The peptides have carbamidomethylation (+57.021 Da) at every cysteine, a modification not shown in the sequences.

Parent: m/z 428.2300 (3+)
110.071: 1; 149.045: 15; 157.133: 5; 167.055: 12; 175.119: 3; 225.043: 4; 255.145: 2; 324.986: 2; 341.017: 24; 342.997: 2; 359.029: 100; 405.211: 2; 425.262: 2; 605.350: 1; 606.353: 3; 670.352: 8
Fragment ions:
110.071	imm(H)
175.119	y1
405.211	y3
Possible identities:
* KEHLEQITER, probability 0.60

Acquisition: The digesting enzyme was trypsin. Mass spectrometer: Orbitrap Fusion. Peaks come from MaxQuant's processed lists, in which most multiply charged fragments are given as 1+.